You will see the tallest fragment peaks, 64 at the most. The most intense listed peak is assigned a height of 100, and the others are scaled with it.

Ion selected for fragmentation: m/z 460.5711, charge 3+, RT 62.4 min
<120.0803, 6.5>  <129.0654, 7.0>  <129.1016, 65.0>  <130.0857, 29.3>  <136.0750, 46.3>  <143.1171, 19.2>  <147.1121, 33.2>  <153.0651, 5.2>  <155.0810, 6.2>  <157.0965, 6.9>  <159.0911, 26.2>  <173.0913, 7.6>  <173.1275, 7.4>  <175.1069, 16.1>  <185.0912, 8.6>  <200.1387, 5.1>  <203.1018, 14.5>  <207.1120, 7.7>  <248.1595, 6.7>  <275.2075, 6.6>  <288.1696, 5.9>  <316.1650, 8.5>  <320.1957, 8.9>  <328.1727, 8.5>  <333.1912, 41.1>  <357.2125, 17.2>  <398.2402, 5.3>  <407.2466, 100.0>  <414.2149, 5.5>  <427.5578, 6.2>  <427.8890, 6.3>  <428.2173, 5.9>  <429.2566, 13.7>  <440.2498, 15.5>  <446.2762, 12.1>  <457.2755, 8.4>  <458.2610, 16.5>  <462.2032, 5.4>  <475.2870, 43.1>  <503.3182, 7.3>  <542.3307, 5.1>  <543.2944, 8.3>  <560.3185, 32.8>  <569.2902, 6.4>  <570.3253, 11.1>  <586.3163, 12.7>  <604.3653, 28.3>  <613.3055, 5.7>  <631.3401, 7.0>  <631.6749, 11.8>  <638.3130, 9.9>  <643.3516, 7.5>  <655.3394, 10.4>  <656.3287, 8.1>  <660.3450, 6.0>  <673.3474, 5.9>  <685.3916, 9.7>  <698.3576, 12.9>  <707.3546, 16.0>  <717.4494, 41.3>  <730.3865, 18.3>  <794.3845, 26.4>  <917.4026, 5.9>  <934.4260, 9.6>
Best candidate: KLDTQSM[+15.9949]NLWK
Confidence in the match: 99%
Chemical formula: C60H98N16O19S | Calculated mass: 1378.6915 Da | Mass error: -0.0 ppm | Bonds covered: 8 of 10 | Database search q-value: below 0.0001 | Observed mass: 1378.691 Da | Order not shown by the fragments: K1-D3
What each peak is: [(129.1016, "y_1-H2O"), (130.0857, "y_1-NH3"), (147.1121, "y_1"), (159.0911, "imm(W)"), (316.1650, "y_2-NH3"), (328.1727, "b_6-H2O²⁺"), (333.1912, "y_2"), (357.2125, "b_3"), (414.2149, "internal-NLW"), (440.2498, "b_4-H2O"), (446.2762, "y_3"), (458.2610, "b_4"), (462.2032, "internal-SM[+15.9949]NL"), (543.2944, "y_4-NH3"), (560.3185, "y_4"), (569.2902, "b_5-NH3"), (586.3163, "b_5"), (643.3516, "y_5-CH4SO"), (655.3394, "b_6-H2O"), (656.3287, "b_6-NH3"), (673.3474, "b_6"), (707.3546, "y_5"), (730.3865, "y_6-CH4SO"), (794.3845, "y_6"), (917.4026, "b_8-NH3"), (934.4260, "b_8")]

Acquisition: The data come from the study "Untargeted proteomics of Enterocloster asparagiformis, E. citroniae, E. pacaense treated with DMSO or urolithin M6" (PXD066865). The sample: material: cell lysate; treatment: vehicle (DMSO); time: 4 h. Proteolysis was carried out with trypsin. Recorded on Orbitrap Fusion.